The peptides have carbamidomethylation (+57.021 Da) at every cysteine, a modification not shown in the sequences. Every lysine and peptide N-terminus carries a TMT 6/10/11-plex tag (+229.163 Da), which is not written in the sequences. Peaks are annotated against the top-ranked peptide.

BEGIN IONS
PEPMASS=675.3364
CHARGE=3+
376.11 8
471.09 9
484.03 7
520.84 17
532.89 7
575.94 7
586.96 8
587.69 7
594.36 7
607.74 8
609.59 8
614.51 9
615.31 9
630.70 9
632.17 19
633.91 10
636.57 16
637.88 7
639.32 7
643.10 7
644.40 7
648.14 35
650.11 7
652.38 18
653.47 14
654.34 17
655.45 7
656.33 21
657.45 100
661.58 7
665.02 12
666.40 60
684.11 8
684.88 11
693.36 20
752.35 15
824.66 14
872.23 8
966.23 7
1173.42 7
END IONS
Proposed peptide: unidentified

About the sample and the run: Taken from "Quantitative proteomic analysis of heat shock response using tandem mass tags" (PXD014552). The biological source of the sample is Saccharomyces cerevisiae. Reduction (TCEP), alkylation (iodoacetamide), chloroform-methanol cleanup, trypsin digestion, Sep-Pak desalting, TMT 2-plex labelling, basic-pH C18 fractionation into super-fractions, nano-LC C18 on Orbitrap Fusion/Lumos with CID MS2 ion trap and SPS-HCD MS3 (multinotch). Conditions of this sample: run type: fraction series; method: TMT 2-plex, multinotch SPS-MS3, Orbitrap Fusion; fraction: fraction 9. MS2 resolution: low (0.5 m/z tolerance).